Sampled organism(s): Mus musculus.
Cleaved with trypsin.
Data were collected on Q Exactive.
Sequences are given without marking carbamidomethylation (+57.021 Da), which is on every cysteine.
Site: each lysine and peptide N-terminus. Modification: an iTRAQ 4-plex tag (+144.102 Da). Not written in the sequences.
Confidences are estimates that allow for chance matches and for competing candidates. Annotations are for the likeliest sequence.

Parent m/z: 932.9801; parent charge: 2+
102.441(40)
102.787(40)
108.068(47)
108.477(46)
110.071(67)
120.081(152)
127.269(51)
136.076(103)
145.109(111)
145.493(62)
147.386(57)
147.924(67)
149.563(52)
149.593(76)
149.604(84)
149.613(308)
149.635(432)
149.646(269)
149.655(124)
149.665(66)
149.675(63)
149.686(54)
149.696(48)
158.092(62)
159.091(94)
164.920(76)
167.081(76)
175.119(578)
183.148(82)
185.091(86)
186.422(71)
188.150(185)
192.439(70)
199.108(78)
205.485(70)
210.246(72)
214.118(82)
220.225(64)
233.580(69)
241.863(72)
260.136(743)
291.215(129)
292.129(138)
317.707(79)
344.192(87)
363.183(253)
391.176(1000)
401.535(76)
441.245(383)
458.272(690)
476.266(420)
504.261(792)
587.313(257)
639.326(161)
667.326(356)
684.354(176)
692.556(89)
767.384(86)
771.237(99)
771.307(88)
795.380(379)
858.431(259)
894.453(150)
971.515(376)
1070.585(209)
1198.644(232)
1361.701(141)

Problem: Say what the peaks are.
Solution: 391.176 = b2, 504.261 = b3, 260.136 = b1, 458.272 = y4, 175.119 = y1, 476.266 = a3, 441.245 = y4-NH3, 795.380 = b5, 971.515 = y9, 667.326 = b4, 858.431 = y8, 587.313 = y5, 363.183 = a2, 1198.644 = y11, 1070.585 = y10, 639.326 = a4, 894.453 = b6, 1361.701 = y12, 292.129 = int. YQ, 145.109 = intact tag, 136.076 = imm(Y), 344.192 = y3-NH3, 767.384 = a5, 185.091 = int. PS, 167.081 = int. PS-H2O, 158.092 = y1-NH3

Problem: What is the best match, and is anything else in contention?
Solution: DMLYQVLAAEEPSVR 0.99

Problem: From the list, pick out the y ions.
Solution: y1, y4, y5, y8, y9, y10, y11 and y12.

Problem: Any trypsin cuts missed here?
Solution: Zero missed sites.